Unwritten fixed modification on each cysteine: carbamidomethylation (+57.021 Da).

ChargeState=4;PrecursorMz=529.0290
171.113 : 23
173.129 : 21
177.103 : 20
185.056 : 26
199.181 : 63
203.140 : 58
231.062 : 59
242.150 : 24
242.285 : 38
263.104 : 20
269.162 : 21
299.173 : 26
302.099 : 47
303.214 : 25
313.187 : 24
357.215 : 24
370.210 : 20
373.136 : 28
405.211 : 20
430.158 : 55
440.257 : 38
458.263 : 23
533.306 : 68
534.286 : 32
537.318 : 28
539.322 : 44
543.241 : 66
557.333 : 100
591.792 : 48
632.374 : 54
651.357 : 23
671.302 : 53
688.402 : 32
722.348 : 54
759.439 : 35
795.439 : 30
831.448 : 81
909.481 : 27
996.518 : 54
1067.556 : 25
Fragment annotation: 171.113 [int LG], 263.104 [int FD], 303.214 [y2], 357.215 [b3], 440.257 [b4-H2O], 458.263 [b4], 533.306 [y4], 534.286 [y9++], 539.322 [b5-H2O], 557.333 [b5], 591.792 [y10++], 632.374 [y5], 722.348 [y13++], 795.439 [y6], 909.481 [y7], 996.518 [y8], 1067.556 [y9]
Peptide: KIDTVLGGFDASNYVTERK, confident
Modifications: none
Calculated monoisotopic mass: 2112.0851 Da
Error: +0.8 ppm
Share of listed intensity explained: 44%
Bond coverage: 12 of 18
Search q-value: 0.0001
Residues the ladder does not order: K1-D3, G7-F9, T16-E17, R18-K19

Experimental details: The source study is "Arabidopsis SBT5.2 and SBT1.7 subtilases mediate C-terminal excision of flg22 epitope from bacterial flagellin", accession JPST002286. Recorded for this sample: organism: Arabidopsis thaliana; strain: Columbia; material: submerged culture medium; genotype: wild type; medium: B5 liquid medium with 1% sucrose; extract: Lys-C/trypsin digest. Digestion was done with trypsin. Recorded with HCD fragmentation (instrument: Q Exactive).